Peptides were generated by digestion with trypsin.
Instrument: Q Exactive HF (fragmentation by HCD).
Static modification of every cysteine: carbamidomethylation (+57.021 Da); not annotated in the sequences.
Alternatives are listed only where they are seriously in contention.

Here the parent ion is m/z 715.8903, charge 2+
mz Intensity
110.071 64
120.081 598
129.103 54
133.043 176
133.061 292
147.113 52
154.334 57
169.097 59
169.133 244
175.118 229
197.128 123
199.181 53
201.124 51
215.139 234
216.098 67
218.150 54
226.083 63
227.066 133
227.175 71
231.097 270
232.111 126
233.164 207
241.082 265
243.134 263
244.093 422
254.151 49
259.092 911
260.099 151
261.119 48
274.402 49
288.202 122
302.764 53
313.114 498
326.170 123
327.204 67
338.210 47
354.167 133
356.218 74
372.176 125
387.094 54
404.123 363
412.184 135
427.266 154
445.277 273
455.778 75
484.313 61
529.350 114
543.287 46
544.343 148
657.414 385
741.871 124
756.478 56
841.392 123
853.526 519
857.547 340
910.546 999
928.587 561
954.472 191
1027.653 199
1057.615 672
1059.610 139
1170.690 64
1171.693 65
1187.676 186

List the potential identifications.
DQCVASILVNIAK
Est. probability: 99%

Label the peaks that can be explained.
y1 at 147.113, y2 at 218.150, y4 at 445.277, y5 at 544.343, y8 at 857.547, y9 at 928.587, y10 at 1027.653, y11 at 1187.676, b2 at 244.093, b3 at 404.123, y1-H2O at 129.103, y2-NH3 at 201.124, y4-H2O at 427.266, b2-H2O at 226.083, b2-NH3 at 227.066, b3-NH3 at 387.094, a2 at 216.098, internal-LVN at 327.204, imm(C(cam)) at 133.043
Likely co-fragmented peptide: EEIFGPVQQLIR/2 at m/z 714.90, with y1 at 175.118, b2 at 259.092, y2 at 288.202, b3 at 372.176, y6 at 756.478, y7 at 853.526, y8 at 910.546, y9 at 1057.615